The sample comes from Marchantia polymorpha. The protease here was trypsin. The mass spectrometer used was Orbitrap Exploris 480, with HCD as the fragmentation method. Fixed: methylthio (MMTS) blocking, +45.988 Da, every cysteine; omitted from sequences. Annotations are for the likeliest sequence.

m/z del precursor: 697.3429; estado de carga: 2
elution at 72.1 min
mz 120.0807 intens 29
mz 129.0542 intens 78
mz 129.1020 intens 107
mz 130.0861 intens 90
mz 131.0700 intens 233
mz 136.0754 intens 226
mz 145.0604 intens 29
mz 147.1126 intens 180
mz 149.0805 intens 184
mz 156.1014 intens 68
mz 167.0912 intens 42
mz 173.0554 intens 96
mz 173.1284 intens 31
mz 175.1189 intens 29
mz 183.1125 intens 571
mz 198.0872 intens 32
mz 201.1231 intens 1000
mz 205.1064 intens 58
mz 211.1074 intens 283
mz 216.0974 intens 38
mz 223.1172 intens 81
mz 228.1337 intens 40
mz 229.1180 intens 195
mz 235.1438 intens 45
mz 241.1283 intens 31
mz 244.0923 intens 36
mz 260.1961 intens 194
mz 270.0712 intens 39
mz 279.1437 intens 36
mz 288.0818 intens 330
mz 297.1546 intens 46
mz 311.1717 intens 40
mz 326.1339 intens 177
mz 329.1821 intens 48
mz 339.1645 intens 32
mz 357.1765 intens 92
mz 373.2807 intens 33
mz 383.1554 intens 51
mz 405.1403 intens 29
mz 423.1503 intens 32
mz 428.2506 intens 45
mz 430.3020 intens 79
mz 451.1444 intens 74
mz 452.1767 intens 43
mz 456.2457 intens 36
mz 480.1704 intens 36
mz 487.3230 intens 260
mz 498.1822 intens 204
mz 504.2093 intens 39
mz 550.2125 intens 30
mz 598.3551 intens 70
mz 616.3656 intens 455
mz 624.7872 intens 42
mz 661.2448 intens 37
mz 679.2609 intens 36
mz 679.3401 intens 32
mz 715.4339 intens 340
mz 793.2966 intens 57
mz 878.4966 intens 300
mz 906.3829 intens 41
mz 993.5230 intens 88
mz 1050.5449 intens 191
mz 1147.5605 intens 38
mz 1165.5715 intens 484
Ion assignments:
m/z 147.1126: y_1+ +K
m/z 260.1961: y_2+ +I
m/z 373.2807: y_3+ +I
m/z 430.3020: y_4+ +G
m/z 487.3230: y_5+ +G
m/z 616.3656: y_6+ +E
m/z 715.4339: y_7+ +V
m/z 878.4966: y_8+ +Y
m/z 993.5230: y_9+ +D
m/z 1050.5449: y_10+ +G
m/z 1165.5715: y_11+ +D
m/z 229.1180: b_2+ +EV
m/z 679.2609: b_6+
m/z 129.1020: y_1-H2O+
m/z 130.0861: y_1-NH3+
m/z 598.3551: y_6-H2O+
m/z 1147.5605: y_11-H2O+
m/z 211.1074: b_2-H2O+
m/z 326.1339: b_3-H2O+
m/z 383.1554: b_4-H2O+
m/z 498.1822: b_5-H2O+
m/z 661.2448: b_6-H2O+
m/z 201.1231: a_2+
m/z 145.0604: DG-CO internal
m/z 173.0554: DG internal
m/z 228.1337: GGI internal
m/z 244.0923: EGG internal
m/z 288.0818: DGD internal
m/z 357.1765: EGGI internal
m/z 451.1444: DGDY internal
m/z 136.0754: immonium Y
First choice: EVDGDYVEGGIIK, confident
Mods: none
Elemental formula: C61H96N14O23
Monoisotopic mass: 1392.6773 Da
Precursor error: -4.3 ppm
Share of listed intensity explained: 72%
Peptide ends: one end was not made by the enzyme
Order taken from the database: E1-V2